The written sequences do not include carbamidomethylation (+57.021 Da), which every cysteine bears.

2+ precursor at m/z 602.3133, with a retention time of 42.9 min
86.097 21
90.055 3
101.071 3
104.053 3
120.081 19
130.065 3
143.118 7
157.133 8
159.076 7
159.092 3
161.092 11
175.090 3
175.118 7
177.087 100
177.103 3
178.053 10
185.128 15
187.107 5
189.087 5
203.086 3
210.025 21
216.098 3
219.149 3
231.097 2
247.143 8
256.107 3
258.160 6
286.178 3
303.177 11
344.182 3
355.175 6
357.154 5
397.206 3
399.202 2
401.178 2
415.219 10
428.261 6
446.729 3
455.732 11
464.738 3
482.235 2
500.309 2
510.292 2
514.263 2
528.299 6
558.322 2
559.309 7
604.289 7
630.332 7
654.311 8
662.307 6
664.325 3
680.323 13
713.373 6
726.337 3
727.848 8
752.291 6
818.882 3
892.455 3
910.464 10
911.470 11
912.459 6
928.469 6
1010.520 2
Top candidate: LATELGQNTVSA
Probability: 0.99
Mods: none
Formula: C50H86N14O20
Calculated monoisotopic mass: 1202.6143 Da
Share of listed intensity explained: 48%
From protein: Phycobilisome 32.1 kDa linker polypeptide, phycocyanin-associated, rod 1 (cpcC1, P73203)
Location: 189-200
Precursor neutral mass: 1202.612 Da
Termini: one end was not made by the enzyme
Annotation:
86.097 21 L/I immonium
90.055 3 y1
101.071 3 Q immonium
104.053 3 ?
120.081 19 ?
130.065 3 ?
143.118 7 ?
157.133 8 a2
159.076 7 y2-18
159.092 3 ?
161.092 11 ?
175.090 3 ?
175.118 7 ?
177.087 100 y2
177.103 3 ?
178.053 10 ?
185.128 15 b2
187.107 5 int(VS)
189.087 5 ?
203.086 3 ?
210.025 21 ?
216.098 3 int(NT)
219.149 3 ?
231.097 2 int(TE)
247.143 8 ?
256.107 3 ?
258.160 6 ?
286.178 3 b3
303.177 11 ?
344.182 3 int(TEL)
355.175 6 ?
357.154 5 ?
397.206 3 b4-18
399.202 2 ?
401.178 2 int(GQNT)
415.219 10 b4
428.261 6 ?
446.729 3 ?
455.732 11 ?
464.738 3 ?
482.235 2 ?
500.309 2 a5
510.292 2 b5-18
514.263 2 ?
528.299 6 b5
558.322 2 ?
559.309 7 ?
604.289 7 ?
630.332 7 ?
654.311 8 ?
662.307 6 ?
664.325 3 ?
680.323 13 ?
713.373 6 b7
726.337 3 ?
727.848 8 ?
752.291 6 ?
818.882 3 ?
892.455 3 ?
910.464 10 b9-18
911.470 11 b9-18+i
912.459 6 ?
928.469 6 b9
1010.520 2 b10-17

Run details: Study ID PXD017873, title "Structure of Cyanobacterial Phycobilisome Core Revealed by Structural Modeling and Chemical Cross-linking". Biological source: Synechocystis sp. PCC 6803 substr. GT-S. The sample: treatment: BS3 chemical cross-linking. Peptides were generated by digestion with trypsin. Measurements were performed with Q Exactive HF as the instrument.